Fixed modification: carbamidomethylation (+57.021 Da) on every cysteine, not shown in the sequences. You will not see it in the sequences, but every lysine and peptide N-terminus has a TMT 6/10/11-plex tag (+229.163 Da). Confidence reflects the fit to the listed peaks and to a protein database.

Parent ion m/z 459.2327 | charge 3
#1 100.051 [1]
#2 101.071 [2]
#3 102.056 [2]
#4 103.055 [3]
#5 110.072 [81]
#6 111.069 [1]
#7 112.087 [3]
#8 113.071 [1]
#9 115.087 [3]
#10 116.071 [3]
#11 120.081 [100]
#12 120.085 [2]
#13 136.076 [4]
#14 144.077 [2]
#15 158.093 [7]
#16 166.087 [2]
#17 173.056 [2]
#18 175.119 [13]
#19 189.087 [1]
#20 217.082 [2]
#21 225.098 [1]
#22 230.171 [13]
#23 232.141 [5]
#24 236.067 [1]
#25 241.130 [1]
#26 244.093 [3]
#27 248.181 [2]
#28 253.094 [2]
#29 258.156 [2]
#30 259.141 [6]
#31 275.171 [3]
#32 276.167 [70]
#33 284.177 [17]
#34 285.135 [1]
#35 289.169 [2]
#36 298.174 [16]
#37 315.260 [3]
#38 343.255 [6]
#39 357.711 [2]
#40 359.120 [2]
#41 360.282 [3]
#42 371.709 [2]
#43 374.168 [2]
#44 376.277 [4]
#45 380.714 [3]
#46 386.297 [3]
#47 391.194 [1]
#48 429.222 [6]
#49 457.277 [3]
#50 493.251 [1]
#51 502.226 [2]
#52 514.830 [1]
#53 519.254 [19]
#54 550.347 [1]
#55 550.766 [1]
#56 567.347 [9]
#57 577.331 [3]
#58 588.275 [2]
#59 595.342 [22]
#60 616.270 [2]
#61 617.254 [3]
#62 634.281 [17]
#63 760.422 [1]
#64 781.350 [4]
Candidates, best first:
- LDHFN[Deamidated]GADTR, secure
Elemental formula: C56[13C]4H91N16[15N]O20
Theoretical neutral mass: 1374.6731 Da
Mass error: +2.3 ppm
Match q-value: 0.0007
Neutral mass: 1374.676 Da
Ion assignments:
ion	m/z
imm(H)	110.072
imm(R-NH3)	112.087
imm(F)	120.081
y1-NH3	158.093
internal N[Deamidated]G	173.056
y1	175.119
internal DT-CO	189.087
internal DT	217.082
internal DH-CO	225.098
whole tag	230.171
internal N[Deamidated]GA	244.093
internal DH	253.094
y2-H2O	258.156
y2-NH3	259.141
y2	276.167
internal HF	285.135
b3-H2O^2	289.169
b3^2	298.174
a1	315.260
b1	343.255
internal N[Deamidated]GAD	359.120
b4^2	371.709
y3-NH3	374.168
y3	391.194
b5^2	429.222
b7^2	493.251
y5-NH3	502.226
y5	519.254
b8^2	550.766
a3	567.347
b3-H2O	577.331
b3	595.342
y6-H2O	616.270
y6-NH3	617.254
y6	634.281
y7	781.350

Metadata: Sample origin: Oreochromis niloticus niloticus. Conditions of this sample: fraction: 5. Enzyme: trypsin. The measurements used Q Exactive as the mass spectrometer and HCD for fragmentation.